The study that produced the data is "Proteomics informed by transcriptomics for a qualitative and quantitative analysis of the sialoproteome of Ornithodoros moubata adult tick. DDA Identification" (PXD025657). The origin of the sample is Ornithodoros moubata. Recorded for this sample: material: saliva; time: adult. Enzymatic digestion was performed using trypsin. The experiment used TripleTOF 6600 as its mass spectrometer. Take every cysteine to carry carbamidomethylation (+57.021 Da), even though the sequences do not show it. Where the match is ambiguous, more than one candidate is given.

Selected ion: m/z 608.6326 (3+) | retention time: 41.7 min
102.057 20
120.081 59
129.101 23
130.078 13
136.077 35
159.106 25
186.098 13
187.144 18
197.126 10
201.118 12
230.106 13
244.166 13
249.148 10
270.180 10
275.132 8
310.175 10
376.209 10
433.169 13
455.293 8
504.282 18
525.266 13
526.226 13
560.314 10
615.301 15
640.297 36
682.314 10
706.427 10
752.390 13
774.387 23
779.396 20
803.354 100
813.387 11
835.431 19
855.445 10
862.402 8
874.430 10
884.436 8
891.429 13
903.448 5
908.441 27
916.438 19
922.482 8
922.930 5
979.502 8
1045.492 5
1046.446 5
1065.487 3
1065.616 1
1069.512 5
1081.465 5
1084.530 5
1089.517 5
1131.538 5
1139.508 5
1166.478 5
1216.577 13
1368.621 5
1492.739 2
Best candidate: FKDIFQEIYDSQYK (0.99)
PTMs: none
Chemical formula: C86H122N18O26
Error: -1.0 ppm
Explained intensity: 48%
Backbone bonds with an ion: 7 of 13
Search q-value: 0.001
Protein match: isocitrate dehydrogenase (NADP(+)) (A0A1Z5KV49)
Residues: 222-235
Species: Ornithodoros moubata
Order not shown by the fragments: F1-I4, F5-Q6, S11-Q12, Y13-K14
Annotated peaks:
- 803.35: y6+
- 120.08: Imm-F
- 640.30: y5+
- 136.08: Imm-Y
- 908.44: b7+
- 129.10: y1-H2O+
- 779.40: b6+
- 916.44: y7+
- 504.28: b4+
- 525.27: y4+
- 130.08: b2-NH3++
- 891.43: b7-NH3+
- 310.18: y2+
- 1045.49: y8+
- 1368.62: b11-H2O+